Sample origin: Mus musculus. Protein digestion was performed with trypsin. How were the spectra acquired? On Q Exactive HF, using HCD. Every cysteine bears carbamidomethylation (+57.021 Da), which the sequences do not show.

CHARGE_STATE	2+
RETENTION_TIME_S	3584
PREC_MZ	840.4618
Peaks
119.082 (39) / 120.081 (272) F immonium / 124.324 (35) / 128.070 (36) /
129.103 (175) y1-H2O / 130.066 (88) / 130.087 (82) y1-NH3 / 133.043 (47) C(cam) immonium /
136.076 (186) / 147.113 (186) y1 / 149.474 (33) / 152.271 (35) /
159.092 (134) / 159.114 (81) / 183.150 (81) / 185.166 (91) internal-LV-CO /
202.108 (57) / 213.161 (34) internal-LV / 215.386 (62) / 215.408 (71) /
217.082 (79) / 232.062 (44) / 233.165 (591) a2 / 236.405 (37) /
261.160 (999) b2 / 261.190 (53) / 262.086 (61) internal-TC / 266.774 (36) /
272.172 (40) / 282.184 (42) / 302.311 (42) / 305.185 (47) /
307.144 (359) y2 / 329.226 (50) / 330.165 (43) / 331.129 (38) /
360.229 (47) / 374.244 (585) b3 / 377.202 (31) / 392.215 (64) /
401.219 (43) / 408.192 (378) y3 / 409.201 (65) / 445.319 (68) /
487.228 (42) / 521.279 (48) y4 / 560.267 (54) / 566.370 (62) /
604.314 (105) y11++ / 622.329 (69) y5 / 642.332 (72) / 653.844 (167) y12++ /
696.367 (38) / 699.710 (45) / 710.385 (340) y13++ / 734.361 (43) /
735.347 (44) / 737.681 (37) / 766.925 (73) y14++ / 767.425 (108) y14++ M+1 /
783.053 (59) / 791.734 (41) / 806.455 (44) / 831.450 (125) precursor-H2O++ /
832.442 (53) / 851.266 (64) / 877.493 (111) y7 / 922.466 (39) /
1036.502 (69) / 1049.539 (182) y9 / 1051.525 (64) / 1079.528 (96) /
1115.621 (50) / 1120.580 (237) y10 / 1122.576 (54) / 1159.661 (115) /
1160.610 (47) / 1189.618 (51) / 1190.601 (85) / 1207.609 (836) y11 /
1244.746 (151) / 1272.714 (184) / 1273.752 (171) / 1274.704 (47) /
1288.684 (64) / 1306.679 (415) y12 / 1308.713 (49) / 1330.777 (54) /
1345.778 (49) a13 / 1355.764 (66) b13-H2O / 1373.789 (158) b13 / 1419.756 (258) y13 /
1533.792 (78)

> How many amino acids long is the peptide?
The peptide has 15 residues.

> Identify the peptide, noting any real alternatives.
FLLVSAGDRVTITCK
ID confidence: very high

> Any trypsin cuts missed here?
n = 1; after R9.

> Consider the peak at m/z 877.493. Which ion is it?
The ion observed at m/z 877.493 is y7. It represents the last 7 residues (RVTITCK), charge 1+.

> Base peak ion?
Ion b2 is the peak at m/z 261.160: the first 2 residues (FL), charge 1+.

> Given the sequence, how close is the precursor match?
Theoretical m/z = 840.4611, thus error = +0.8 ppm.